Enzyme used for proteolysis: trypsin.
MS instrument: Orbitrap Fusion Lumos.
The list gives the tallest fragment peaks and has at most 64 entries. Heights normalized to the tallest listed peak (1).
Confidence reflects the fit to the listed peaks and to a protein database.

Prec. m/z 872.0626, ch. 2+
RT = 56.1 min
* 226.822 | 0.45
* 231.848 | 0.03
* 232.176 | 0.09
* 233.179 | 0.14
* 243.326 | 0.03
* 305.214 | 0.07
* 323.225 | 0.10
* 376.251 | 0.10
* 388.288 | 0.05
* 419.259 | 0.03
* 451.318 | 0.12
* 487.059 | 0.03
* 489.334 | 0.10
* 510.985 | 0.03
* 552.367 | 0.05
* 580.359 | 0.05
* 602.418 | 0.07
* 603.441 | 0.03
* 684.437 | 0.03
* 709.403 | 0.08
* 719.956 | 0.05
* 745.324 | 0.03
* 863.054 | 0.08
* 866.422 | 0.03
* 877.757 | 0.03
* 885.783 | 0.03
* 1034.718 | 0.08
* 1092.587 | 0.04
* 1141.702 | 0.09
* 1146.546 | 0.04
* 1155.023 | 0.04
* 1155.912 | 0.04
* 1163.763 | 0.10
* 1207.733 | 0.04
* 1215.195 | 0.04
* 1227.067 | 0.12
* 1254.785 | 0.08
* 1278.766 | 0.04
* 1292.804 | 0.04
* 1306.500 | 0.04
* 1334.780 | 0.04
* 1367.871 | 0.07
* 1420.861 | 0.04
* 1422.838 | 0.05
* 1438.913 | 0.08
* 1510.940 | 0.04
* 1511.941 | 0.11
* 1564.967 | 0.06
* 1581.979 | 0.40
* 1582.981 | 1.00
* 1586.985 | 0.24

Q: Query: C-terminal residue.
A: Lysine, i.e. K.

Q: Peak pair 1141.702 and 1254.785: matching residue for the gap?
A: They sit 113.083 apart, and that matches leucine or isoleucine (L/I) (residue mass 113.084).

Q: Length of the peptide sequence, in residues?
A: 7 residues.

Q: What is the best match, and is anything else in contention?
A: (tmtpro)-ALLK(tmtpro)EEK(tmtpro)
Reliability: high

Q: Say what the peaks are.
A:
305.21 intact tag
376.25 b1
451.32 y1
489.33 b2
580.36 y2
602.42 b3
684.44 y6 2+
709.40 y3
863.05 precursor-H2O 2+
1034.72 b4
1141.70 y4
1163.76 b5
1254.79 y5
1292.80 b6
1367.87 y6